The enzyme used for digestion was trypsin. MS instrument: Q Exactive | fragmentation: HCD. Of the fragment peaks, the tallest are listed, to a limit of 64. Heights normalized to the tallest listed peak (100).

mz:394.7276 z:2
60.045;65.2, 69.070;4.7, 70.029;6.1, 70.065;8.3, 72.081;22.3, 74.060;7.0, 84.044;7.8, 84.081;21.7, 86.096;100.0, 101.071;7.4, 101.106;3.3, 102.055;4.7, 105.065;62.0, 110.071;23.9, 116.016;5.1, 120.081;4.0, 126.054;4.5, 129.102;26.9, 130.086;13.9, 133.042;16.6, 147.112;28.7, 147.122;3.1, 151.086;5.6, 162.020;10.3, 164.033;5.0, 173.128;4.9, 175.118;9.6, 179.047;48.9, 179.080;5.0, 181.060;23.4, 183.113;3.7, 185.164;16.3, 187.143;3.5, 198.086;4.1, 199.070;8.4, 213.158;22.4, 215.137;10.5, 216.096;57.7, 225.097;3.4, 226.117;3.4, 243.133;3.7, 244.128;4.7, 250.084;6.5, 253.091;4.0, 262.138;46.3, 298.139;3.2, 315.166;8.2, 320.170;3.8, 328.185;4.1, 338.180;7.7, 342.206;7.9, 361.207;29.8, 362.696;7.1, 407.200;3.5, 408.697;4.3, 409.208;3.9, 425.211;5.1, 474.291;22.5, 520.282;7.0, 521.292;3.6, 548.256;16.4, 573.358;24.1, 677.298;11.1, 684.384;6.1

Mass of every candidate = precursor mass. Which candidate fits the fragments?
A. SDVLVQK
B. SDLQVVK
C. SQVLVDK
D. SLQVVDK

C, peptide SQVLVDK.

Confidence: confident, 99%
Ions assigned:
m/z 147.112: y1
m/z 262.138: y2
m/z 361.207: y3
m/z 474.291: y4
m/z 573.358: y5
m/z 216.096: b2
m/z 315.166: b3
m/z 129.102: y1-H2O
m/z 130.086: y1-NH3
m/z 244.128: y2-H2O
m/z 684.384: y6-NH3
m/z 342.206: y6-H2O++
m/z 198.086: b2-H2O
m/z 199.070: b2-NH3
m/z 298.139: b3-NH3
m/z 60.045: a1
m/z 185.164: internal VL-CO
m/z 213.158: internal VL
m/z 328.185: internal LVD
m/z 72.081: V immonium
m/z 84.044: Q-NH3 immonium
m/z 84.081: K-NH3 immonium
m/z 86.096: L/I immonium
m/z 101.071: Q immonium
m/z 101.106: K immonium